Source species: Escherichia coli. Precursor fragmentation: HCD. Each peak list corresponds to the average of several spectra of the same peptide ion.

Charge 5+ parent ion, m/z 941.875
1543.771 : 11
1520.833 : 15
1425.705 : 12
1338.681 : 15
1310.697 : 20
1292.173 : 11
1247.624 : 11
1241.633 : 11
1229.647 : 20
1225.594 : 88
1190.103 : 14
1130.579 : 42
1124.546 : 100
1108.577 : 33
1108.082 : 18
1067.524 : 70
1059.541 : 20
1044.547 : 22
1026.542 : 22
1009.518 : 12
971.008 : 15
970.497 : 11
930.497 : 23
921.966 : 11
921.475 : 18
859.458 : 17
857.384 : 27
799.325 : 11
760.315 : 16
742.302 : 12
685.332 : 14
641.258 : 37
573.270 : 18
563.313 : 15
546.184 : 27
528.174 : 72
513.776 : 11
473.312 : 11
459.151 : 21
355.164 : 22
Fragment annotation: y5 (473.31), y8 +EEQ (859.46), y9 +A (930.50), y10 +E (1059.54), y11 +A (1130.58), y12 +V (1229.65), y15 +DQA (1543.77), y24^2+ (1241.63), b10 (1026.54), b13 +VAN (1310.70), b15 +PI (1520.83), b10-NH3 (1009.52), internal PEQ (355.16), internal PEQFA (573.27)
Sequences that fit:
1. WQTGLNGGLVVANPIPEQFAMPEETINAAIDQAVAEAEEQGVIGK, probability 0.90
Chemical formula: C207H326N54O69S; Bonds covered: 11 of 44